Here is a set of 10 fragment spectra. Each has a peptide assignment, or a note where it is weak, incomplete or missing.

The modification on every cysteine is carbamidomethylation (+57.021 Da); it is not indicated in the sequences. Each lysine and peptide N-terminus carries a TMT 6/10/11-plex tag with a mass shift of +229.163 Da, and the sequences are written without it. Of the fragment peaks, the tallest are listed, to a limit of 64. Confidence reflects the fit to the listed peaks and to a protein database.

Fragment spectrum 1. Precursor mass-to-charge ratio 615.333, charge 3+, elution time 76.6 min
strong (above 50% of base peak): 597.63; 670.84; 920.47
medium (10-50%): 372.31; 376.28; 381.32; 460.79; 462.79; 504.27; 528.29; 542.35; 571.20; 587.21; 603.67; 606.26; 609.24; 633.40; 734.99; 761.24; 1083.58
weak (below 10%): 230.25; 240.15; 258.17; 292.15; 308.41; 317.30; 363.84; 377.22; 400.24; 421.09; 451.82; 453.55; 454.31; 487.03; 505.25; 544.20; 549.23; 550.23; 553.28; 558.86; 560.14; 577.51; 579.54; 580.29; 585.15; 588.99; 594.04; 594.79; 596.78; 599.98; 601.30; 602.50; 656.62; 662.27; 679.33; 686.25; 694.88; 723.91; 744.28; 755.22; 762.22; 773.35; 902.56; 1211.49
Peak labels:
m/z 376.28: y1+
m/z 504.27: y2+
m/z 633.40: y3+
m/z 761.24: y4+
m/z 381.32: y4++
m/z 462.79: y5++
m/z 686.25: b4+
m/z 773.35: b5+
m/z 920.47: b6+
m/z 460.79: b6++
m/z 1083.58: b7+
m/z 542.35: b7++
m/z 1211.49: b8+
m/z 606.26: b8++
m/z 670.84: b9++
m/z 734.99: b10++
m/z 553.28: b3-H2O+
m/z 902.56: b6-H2O+
m/z 451.82: b6-H2O++
m/z 597.63: b8-H2O++
m/z 609.24: prec-H2O+++
m/z 377.22: y1+ isotope
m/z 505.25: y2+ isotope
m/z 762.22: y4+ isotope
Candidates: {"DIIDSFYQEQK": 0.99}
Protein match: Long-chain-fatty-acid--CoA ligase ACSBG1 (Acsbg1, Q99PU5) | Protein positions: 710-720 | Taxon: Mus musculus | Observed mass: 1842.977 Da

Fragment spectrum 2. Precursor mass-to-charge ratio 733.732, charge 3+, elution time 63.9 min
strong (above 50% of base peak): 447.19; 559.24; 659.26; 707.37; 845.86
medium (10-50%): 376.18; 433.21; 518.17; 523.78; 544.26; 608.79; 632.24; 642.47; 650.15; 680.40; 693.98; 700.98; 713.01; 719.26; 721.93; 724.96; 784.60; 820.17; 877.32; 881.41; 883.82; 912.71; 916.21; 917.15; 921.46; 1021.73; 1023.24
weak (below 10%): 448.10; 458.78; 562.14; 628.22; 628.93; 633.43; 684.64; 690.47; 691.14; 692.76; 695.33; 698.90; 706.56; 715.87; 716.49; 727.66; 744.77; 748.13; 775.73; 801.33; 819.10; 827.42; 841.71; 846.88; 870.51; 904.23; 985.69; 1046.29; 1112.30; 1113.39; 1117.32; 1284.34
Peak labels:
m/z 376.18: y1+
m/z 433.21: y2+
m/z 562.14: y3+
m/z 916.21: y6+
m/z 458.78: y6++
m/z 650.15: y10++
m/z 870.51: y14++
m/z 921.46: y15++
m/z 544.26: b8++
m/z 642.47: b10++
m/z 691.14: b11++
m/z 883.82: b14++
m/z 801.33: y5-H2O+
Candidates: {"ETSPTRGEPVPAWEGK": 0.99}
Protein match: Microtubule-associated protein 1A (Map1a, Q9QYR6) | Protein positions: 1632-1647 | Taxon: Mus musculus | Observed mass: 2198.174 Da

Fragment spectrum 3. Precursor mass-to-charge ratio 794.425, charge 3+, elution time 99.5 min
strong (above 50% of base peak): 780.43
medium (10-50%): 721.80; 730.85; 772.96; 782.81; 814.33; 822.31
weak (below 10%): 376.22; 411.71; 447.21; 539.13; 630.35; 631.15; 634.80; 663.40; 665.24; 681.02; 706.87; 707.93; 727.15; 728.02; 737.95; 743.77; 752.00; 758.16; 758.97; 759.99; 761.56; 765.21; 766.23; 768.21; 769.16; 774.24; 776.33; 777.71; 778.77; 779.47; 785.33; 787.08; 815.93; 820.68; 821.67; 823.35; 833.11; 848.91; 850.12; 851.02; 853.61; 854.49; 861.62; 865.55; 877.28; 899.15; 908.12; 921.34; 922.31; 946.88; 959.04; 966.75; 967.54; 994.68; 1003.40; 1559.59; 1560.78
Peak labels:
m/z 376.22: y1+
m/z 539.13: y2+
m/z 822.31: y5+
m/z 921.34: y6+
m/z 730.85: b10++
m/z 1559.59: b11+
m/z 780.43: b11++
m/z 1003.40: b15++
m/z 721.80: b10-H2O++
m/z 823.35: y5+ isotope
m/z 922.31: y6+ isotope
m/z 1560.78: b11+ isotope
Candidates: {"MPPWIYNESLVPDAYK": 0.90}
Protein match: Synergin gamma (Synrg, Q5SV85) | Protein positions: 287-302 | Taxon: Mus musculus | Observed mass: 2380.253 Da

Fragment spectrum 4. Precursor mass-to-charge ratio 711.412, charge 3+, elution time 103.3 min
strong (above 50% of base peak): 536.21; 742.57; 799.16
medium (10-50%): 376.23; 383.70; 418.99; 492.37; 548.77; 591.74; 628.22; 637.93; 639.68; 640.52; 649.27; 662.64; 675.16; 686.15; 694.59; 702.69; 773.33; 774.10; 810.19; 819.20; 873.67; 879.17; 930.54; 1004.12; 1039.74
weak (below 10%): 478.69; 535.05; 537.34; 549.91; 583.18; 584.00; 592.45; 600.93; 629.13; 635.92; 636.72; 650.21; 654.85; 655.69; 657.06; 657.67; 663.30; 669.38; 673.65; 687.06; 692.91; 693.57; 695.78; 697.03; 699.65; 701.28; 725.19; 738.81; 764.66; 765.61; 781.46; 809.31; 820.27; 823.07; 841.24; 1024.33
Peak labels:
m/z 376.23: y1+
m/z 536.21: y2+
m/z 649.27: y3+
m/z 819.20: y5+
m/z 738.81: y11++
m/z 478.69: b7++
m/z 591.74: b9++
m/z 686.15: b11++
m/z 742.57: b12++
m/z 799.16: b13++
m/z 879.17: b14++
m/z 809.31: b6-H2O+
m/z 537.34: y2+ isotope
m/z 650.21: y3+ isotope
Candidates: {"VVVENGELIMGILCK": 0.90}
Protein match: DNA-directed RNA polymerase II subunit RPB1 (Polr2a, P08775) | Protein positions: 628-642 | Taxon: Mus musculus | Observed mass: 2131.214 Da

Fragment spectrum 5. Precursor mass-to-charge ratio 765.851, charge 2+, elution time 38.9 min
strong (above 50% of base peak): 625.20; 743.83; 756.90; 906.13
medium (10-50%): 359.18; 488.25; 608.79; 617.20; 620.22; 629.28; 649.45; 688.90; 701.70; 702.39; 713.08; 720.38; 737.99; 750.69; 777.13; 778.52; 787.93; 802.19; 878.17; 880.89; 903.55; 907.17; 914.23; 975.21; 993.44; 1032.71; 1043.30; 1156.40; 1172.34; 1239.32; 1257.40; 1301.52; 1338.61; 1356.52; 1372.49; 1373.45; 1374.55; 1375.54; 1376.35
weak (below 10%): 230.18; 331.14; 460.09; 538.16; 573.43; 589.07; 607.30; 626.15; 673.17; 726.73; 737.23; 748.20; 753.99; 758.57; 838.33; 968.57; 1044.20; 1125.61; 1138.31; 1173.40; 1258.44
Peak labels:
m/z 538.16: y4+
m/z 625.20: y5+
m/z 914.23: y7+
m/z 1043.30: y8+
m/z 1172.34: y9+
m/z 359.18: b1+
m/z 488.25: b2+
m/z 617.20: b3+
m/z 777.13: b4+
m/z 906.13: b5+
m/z 993.44: b6+
m/z 1156.40: b7+
m/z 1257.40: b8+
m/z 1356.52: b9+
m/z 607.30: y5-H2O+
m/z 737.23: y6-NH3+
m/z 975.21: b6-H2O+
m/z 1138.31: b7-H2O+
m/z 1239.32: b8-H2O+
m/z 331.14: a1+
m/z 460.09: a2+
m/z 589.07: a3+
m/z 756.90: prec-H2O++
m/z 626.15: y5+ isotope
m/z 907.17: b5+ isotope
m/z 1044.20: y8+ isotope
m/z 1173.40: y9+ isotope
m/z 1258.44: b8+ isotope
Candidates: {"EEECESYTVR": 0.99}
Protein match: Receptor-type tyrosine-protein phosphatase alpha (Ptpra, P18052) | Protein positions: 692-701 | Taxon: Mus musculus | Observed mass: 1529.687 Da

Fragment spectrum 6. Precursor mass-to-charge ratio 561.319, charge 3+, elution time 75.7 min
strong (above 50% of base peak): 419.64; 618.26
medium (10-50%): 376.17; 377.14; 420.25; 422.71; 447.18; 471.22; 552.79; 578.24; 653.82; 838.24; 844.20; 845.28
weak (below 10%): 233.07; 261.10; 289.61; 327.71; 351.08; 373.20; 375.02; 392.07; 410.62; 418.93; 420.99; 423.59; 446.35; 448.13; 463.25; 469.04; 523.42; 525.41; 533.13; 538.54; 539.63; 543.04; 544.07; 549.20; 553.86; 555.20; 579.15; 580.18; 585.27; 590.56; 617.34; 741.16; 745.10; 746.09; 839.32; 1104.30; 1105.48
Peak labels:
m/z 376.17: y1+
m/z 447.18: y2+
m/z 578.24: y3+
m/z 289.61: y3++
m/z 741.16: y4+
m/z 838.24: y5+
m/z 419.64: y5++
m/z 469.04: y6++
m/z 745.10: b4+
m/z 373.20: b4++
m/z 844.20: b5+
m/z 422.71: b5++
m/z 471.22: b6++
m/z 552.79: b7++
m/z 618.26: b8++
m/z 653.82: b9++
m/z 410.62: y5-H2O++
m/z 555.20: prec-H2O+++
m/z 448.13: y2+ isotope
m/z 579.15: y3+ isotope
m/z 746.09: b4+ isotope
m/z 839.32: y5+ isotope
m/z 845.28: b5+ isotope
Candidates: {"EIICVPYMAK": 0.50, "ELICVPYMAK": 0.50}
Leucine and isoleucine cannot be told apart here.
Observed mass: 1680.935 Da

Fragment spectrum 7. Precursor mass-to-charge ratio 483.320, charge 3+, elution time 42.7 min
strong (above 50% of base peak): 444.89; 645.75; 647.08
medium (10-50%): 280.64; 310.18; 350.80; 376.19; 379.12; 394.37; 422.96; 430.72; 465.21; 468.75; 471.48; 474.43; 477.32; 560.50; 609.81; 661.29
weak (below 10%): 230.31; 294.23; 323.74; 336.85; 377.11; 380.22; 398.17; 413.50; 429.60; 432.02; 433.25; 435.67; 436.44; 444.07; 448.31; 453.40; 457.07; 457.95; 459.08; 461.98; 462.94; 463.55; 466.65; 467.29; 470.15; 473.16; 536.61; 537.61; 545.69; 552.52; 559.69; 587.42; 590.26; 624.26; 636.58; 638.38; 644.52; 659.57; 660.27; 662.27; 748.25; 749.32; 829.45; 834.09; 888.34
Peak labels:
m/z 376.19: y1+
m/z 560.50: y3+
m/z 280.64: y3++
m/z 661.29: y4+
m/z 748.25: y5+
m/z 587.42: b1+
m/z 350.80: b2++
m/z 394.37: b3++
m/z 444.89: b4++
m/z 477.32: prec-H2O+++
m/z 377.11: y1+ isotope
m/z 662.27: y4+ isotope
Candidates: {"KLSTPSK": 0.99}
Protein match: Arf-GAP with GTPase, ANK repeat and PH domain-containing protein 2 (Agap2, Q3UHD9) | Protein positions: 831-837 | Taxon: Mus musculus | Observed mass: 1446.938 Da

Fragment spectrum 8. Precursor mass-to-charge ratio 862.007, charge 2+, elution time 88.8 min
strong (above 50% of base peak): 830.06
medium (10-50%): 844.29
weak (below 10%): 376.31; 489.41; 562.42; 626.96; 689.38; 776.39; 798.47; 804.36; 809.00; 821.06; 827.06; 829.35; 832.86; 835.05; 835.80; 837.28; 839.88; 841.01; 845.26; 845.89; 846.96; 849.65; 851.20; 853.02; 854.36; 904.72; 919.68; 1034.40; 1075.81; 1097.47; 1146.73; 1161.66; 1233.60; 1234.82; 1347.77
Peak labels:
m/z 376.31: y1+
m/z 919.68: y6+
m/z 1075.81: y8+
m/z 776.39: a6+
m/z 853.02: prec-H2O++
Candidates: {"M(ox)LSAGVTETVLK": 0.90}
Observed mass: 1721.999 Da

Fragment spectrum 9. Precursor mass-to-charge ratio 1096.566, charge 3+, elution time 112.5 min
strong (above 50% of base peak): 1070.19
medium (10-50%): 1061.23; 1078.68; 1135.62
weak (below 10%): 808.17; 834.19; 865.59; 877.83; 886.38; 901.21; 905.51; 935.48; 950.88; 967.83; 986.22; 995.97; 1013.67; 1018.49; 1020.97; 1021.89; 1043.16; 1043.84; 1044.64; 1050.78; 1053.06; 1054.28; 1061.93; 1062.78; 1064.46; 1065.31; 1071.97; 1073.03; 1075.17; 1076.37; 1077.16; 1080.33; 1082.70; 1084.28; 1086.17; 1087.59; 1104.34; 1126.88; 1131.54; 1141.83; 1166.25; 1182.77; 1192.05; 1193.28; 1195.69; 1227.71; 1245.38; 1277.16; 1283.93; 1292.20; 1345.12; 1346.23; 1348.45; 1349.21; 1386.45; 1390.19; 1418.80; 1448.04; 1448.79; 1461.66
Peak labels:
m/z 905.51: y6+
m/z 1418.80: y11+
m/z 1078.68: b18++
m/z 1135.62: b19++
m/z 1070.19: b18-H2O++
Candidates: {"NGTTTACYFGTIHTDSSLILAEITDK": 0.90}
Observed mass: 3286.676 Da

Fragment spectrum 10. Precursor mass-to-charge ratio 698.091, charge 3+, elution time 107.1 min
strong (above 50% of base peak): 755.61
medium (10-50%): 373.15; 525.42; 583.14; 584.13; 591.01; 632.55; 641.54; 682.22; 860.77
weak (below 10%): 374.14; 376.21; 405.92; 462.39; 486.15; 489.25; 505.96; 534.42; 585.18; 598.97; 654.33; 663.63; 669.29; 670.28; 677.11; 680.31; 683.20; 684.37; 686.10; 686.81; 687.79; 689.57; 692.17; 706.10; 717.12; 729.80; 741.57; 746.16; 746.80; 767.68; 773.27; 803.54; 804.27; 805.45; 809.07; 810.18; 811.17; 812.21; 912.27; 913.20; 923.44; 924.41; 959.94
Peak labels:
m/z 373.15: y3+
m/z 583.14: y5+
m/z 682.22: y6+
m/z 811.17: y7+
m/z 912.27: y8+
m/z 591.01: b10++
m/z 755.61: b13++
m/z 860.77: b15++
m/z 525.42: b9-H2O++
m/z 632.55: b11-H2O++ or y12-H2O++
m/z 641.54: b11++ or y12++
m/z 692.17: prec-H2O+++
m/z 374.14: y3+ isotope
m/z 584.13: y5+ isotope
m/z 683.20: y6+ isotope
m/z 812.21: y7+ isotope
m/z 913.20: y8+ isotope
Candidates: {"LSPAVLLSGLTEVPIPTR": 0.90}
Protein match: Electroneutral sodium bicarbonate exchanger 1 (Slc4a8, Q8JZR6) | Protein positions: 319-336 | Taxon: Mus musculus | Observed mass: 2091.251 Da

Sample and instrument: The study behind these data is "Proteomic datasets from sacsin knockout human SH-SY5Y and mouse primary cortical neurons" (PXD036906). The sample material stems from Mus musculus. Peptides were produced with trypsin as the protease. Which fragmentation method? CID. Fragments were measured at unit resolution, so match them within 0.5 m/z.